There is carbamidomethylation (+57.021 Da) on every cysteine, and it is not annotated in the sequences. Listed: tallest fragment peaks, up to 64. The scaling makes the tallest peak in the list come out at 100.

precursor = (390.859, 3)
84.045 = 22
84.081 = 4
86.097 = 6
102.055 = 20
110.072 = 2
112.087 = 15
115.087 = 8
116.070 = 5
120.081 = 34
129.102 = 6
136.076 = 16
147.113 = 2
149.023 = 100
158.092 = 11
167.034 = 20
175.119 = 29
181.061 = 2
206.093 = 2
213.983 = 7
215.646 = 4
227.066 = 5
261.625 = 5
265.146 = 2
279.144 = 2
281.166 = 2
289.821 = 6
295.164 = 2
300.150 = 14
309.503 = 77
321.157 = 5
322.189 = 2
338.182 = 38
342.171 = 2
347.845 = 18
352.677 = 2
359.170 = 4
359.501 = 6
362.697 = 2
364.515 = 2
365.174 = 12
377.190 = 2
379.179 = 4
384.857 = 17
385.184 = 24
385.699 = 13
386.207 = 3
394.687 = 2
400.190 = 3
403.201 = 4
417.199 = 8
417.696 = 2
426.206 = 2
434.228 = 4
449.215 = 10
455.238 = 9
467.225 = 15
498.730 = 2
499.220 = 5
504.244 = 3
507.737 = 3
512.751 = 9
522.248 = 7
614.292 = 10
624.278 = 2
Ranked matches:
* EDRRFEYR, probability 0.99
Chemical formula: C50H75N17O16; Monoisotopic mass: 1169.5578 Da; Cleavages seen: 7 of 7; From protein: Dermatopontin (DPMN_014567, A0A9D4N9X5); Location: 162-169; Residues the ladder does not order: none
Peak assignments: 84.045: immonium E-H2O, 102.055: a1, 112.087: immonium R-NH3, 120.081: immonium F, 136.076: immonium Y, 158.092: y1-NH3, 175.119: y1, 227.066: b2-H2O, 279.144: b4^2, 309.503: y6^3, 321.157: y2-NH3, 338.182: y2, 347.845: y7^3, 352.677: b5^2, 377.190: y5-NH3^2, 384.857: precursor-H2O^3, 385.184: precursor-NH3^3, 385.699: y5^2, 417.199: b6^2, 449.215: y3-H2O, 455.238: y6-NH3^2, 467.225: y3, 498.730: b7^2, 512.751: y7-NH3^2, 614.292: y4

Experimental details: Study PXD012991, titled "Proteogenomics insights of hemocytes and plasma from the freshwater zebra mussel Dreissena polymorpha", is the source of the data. The sample material stems from Dreissena polymorpha. Enzymatic digestion was performed using trypsin. Source instrument: Q Exactive.